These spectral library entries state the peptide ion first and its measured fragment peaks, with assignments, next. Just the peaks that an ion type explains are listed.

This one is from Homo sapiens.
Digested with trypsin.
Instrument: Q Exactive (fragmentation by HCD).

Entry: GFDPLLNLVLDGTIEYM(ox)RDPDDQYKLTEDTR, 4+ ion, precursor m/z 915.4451
```
- 101.071|0.059 immonium Q
- 102.055|0.113 immonium E
- 120.081|0.727 immonium F
- 136.075|0.301 immonium Y
- 175.119|0.118 y1
- 177.102|0.384 a2
- 205.097|0.154 b2
- 276.166|1.000 y2
- 320.123|0.180 b3
- 326.170|0.181 internal DPL
- 327.202|0.179 internal NLV
- 341.217|0.204 internal LLN
- 417.176|0.110 b4
- 438.270|0.135 internal PLLN
- 502.263|0.053 a5
- 530.261|0.110 b5
- 551.353|0.112 internal PLLNL
- 621.282|0.131 y5
- 643.344|0.193 b6
- 734.366|0.184 y6
- 740.360|0.102 b7-NH3
- 740.848|0.297 y12++
- 821.380|0.058 y20+++
- 821.709|0.105 y20+++ isotope
- 862.460|0.108 y7
- 897.407|0.252 y22+++
- 930.431|0.190 y23+++
- 1006.143|0.104 y25+++
- 1031.465|0.058 y16++
- 1095.983|0.050 y17++
- 1152.525|0.108 y18++
- 1153.583|0.151 y9
- 1199.556|0.147 y20-CH4SO++
- 1231.556|0.214 y20++
- 1232.058|0.379 y20++ isotope
- 1257.073|0.102 y21-CH4SO++
- 1289.072|0.190 y21++
- 1313.611|0.178 y22-CH4SO++
- 1345.618|0.307 y22++
- 1395.146|0.158 y23++
- 1480.682|0.116 y12
```
Estimated probability: 0.99

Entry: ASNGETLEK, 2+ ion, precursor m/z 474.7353
```
- 102.055|0.099 immonium E
- 129.102|0.531 y1-H2O
- 130.086|0.185 y1-NH3
- 131.081|0.621 a2
- 141.066|0.134 b2-H2O
- 147.113|0.425 y1
- 159.076|0.540 b2
- 172.071|0.058 internal NG
- 187.071|0.107 internal GE
- 187.144|0.051 internal TL-CO
- 202.082|0.118 internal SN
- 215.139|0.123 internal TL
- 255.108|0.101 b3-H2O
- 258.145|0.213 y2-H2O
- 270.108|0.045 internal GET-H2O
- 273.119|0.742 b3
- 276.155|0.304 y2
- 288.118|0.074 internal GET
- 301.113|0.075 internal NGE
- 344.181|0.047 internal ETL
- 389.239|0.205 y3
- 402.161|0.061 internal NGET
- 430.210|0.040 y8-H2O++
- 490.286|0.494 y4
- 601.318|0.051 y5-H2O
- 619.330|0.131 y5
- 658.340|0.058 y6-H2O
- 676.349|0.913 y6
- 772.383|0.053 y7-H2O
- 773.366|0.343 y7-NH3
- 790.391|1.000 y7
- 859.411|0.102 y8-H2O
- 860.398|0.305 y8-NH3
- 877.423|0.349 y8
```
Estimated probability: 0.99